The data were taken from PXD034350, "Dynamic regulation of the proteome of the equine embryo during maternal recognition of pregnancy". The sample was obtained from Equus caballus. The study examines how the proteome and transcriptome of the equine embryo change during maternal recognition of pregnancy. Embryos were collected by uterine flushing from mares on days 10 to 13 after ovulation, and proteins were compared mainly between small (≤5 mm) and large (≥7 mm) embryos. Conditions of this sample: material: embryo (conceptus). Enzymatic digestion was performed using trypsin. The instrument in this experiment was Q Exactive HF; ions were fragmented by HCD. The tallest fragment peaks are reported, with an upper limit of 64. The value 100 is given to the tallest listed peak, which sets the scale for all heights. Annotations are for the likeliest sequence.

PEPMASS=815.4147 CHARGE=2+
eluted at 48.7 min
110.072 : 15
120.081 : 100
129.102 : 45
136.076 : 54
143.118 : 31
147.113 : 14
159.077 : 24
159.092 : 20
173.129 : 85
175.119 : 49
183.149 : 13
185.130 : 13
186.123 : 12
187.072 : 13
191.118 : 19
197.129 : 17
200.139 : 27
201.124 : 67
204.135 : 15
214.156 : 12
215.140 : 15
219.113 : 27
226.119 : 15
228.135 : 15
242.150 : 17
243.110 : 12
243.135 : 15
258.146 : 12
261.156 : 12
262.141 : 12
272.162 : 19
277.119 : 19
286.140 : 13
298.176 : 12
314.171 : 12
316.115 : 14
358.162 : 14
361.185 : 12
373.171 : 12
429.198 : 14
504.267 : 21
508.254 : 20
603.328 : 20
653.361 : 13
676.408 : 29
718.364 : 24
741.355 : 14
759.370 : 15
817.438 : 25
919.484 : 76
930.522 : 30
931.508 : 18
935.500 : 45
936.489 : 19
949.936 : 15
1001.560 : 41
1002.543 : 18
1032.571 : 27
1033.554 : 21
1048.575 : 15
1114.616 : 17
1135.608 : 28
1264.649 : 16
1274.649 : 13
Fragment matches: y1 (175.119), y3 (361.185), y4 (508.254), y8 (935.500), y9 (1048.575), y10 (1135.608), y11 (1264.649), b2 (219.113), y5-H2O (603.328), a2 (191.118), immonium F (120.081)
ID: FAFESITNVIFGER - confident
Mods: none | Formula: C76H112N18O22 | Theoretical neutral mass: 1628.8199 Da | Precursor mass error: -3.1 ppm | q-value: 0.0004 | Protein: Cholesterol side-chain cleavage enzyme, mitochondrial (CYP11A1, O46515) | Protein's organism: Equus caballus
Probably co-isolated: SLADELALVDVLEDK/2 at m/z 815.43, with y1 (147.113), b2 (201.124), y2 (262.141), b3 (272.162), y4 (504.267), y6 (718.364), y8 (930.522)